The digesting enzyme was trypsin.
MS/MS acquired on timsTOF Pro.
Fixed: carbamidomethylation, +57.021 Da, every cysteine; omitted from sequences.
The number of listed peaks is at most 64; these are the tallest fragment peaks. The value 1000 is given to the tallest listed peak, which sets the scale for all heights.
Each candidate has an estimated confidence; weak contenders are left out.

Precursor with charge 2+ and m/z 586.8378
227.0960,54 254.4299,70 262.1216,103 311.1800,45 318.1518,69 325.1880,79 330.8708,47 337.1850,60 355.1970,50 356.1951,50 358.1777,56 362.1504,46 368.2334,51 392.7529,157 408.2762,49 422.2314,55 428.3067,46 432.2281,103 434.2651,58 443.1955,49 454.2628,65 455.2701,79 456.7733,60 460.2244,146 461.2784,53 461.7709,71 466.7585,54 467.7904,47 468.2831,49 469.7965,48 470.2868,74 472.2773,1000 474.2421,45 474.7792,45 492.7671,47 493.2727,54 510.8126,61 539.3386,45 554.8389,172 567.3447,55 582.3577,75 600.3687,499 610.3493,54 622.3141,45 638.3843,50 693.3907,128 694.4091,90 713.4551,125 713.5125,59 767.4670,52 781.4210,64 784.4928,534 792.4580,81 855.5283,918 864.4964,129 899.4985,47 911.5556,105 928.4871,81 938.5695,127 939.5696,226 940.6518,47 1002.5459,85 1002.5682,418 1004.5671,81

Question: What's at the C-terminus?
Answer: Residue: lysine (K).

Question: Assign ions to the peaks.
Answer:
472.2773 y4
600.3687 y5 +K
713.4551 y6 +I
784.4928 y7 +A
392.7529 y7^2
855.5283 y8 +A
1002.5682 y9 +M(ox)
318.1518 b3 +AVM(ox)
460.2244 b5 +AA
454.2628 y4-18
582.3577 y5-18
767.4670 y7-17
938.5695 y9-64
493.2727 y9-17^2
325.1880 b4-64
781.4210 b8-17
432.2281 a5
554.8389 p-64^2
337.1850 int(KPE-18)
355.1970 int(KPE)
468.2831 int(IKPE)

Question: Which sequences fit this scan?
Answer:
1) AVM(ox)AAIKPEVK - 0.99

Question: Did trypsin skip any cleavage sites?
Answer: No missed cleavages.

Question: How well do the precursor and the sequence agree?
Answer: The calculated m/z equals 586.8390; accordingly, the error equals -2.1 ppm.